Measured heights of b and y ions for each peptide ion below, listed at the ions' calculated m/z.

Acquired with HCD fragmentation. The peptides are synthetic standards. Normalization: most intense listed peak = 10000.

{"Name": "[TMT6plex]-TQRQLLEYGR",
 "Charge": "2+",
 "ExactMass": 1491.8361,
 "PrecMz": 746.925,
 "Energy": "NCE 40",
 "MZ": [175.119,232.140,331.218,395.204,428.764,459.276,485.306,524.246,549.827,581.820,615.378,631.359,637.330,659.869,743.436,750.414,856.520,878.473,969.604,1098.647,1261.710],
 "height": [10000,1400,2000,8301,1300,1899,1300,600,2700,700,1700,500,1200,1200,600,1200,800,2100,700,2500,700],
 "annotation": ["y1","y2","b1","y3","b5++","b2","b6++","y4","b7++","y9++","b3","b8++","y5","b9++","b4","y6","b5","y7","b6","b7","b8"]}

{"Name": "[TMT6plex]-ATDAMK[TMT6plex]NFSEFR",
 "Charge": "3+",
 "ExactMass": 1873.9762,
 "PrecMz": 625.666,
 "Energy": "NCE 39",
 "MZ": [175.119,301.207,322.187,402.255,517.282,538.262,538.812,578.819,588.319,595.834,644.339,669.368,679.858,685.330,712.884,719.360,737.372,777.405,787.895,799.373,850.940,1156.631],
 "height": [4700,1801,10000,700,5098,500,2000,400,1801,2700,300,1100,3401,400,1300,600,400,2500,900,500,1100,100],
 "annotation": ["y1","b1","y2","b2","b3","y4","b6++","y7++","b4","b7++","y8++","b8++","y9++","y5","b9++","b5","y10++","b10++","y11++","y6","b11++","y7"]}

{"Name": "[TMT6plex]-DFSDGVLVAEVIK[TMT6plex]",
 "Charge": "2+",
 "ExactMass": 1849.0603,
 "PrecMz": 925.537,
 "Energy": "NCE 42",
 "MZ": [345.197,376.276,489.360,492.266,579.298,588.428,694.325,717.471,751.346,788.508,850.414,887.576,963.498,1000.660,1062.567,1133.604,1156.750,1262.647,1361.715],
 "height": [10000,8701,3701,2300,1400,1899,6802,800,5400,1300,5498,400,3501,400,1100,600,200,500,100],
 "annotation": ["b1","y1","y2","b2","b3","y3","b4","y4","b5","y5","b6","y6","b7","y7","b8","b9","y9","b10","b11"]}